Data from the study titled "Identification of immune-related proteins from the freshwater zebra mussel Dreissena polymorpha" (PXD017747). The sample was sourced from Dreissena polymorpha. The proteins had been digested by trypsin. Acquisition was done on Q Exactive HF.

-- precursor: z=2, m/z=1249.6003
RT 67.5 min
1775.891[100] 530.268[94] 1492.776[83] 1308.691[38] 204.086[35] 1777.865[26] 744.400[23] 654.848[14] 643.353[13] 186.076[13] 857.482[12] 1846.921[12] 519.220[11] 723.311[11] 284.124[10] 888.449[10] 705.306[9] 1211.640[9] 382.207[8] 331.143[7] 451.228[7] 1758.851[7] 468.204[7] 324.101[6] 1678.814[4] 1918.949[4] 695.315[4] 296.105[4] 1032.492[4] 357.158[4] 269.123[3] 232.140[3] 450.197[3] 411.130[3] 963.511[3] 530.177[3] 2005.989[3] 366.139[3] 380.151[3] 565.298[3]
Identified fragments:
232.140 → y2
284.124 → internal PGE
296.105 → internal C[+57.0215]Y-28
324.101 → internal C[+57.0215]Y
331.143 → b3
411.130 → internal C[+57.0215]YS
530.268 → y5
565.298 → internal PPQEI
643.353 → y6
654.848 → y12^2+
695.315 → a7
705.306 → b7-18
723.311 → b7
744.400 → y7
857.482 → y8
888.449 → y17^2+
1211.640 → y11
1308.691 → y12
1492.776 → y14
1758.851 → y17-17
1775.891 → y17
1846.921 → y18
ID: GLC[+57.0215]YSAAPGEPSPPQEITLPSNGR (99%)
Formula: C107H168N30O37S
Calculated monoisotopic mass: 2497.1907 Da
Bonds covered: 11 of 23
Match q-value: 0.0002
Protein match: NTR domain-containing protein (DPMN_128611, A0A9D4JWL6)
Residues: 351-374
Organism: Dreissena polymorpha
Residues whose order the peaks leave open: G1-C3, Y4-A6, P8-E10, P11-S12, P14-E16, P20-N22, G23-R24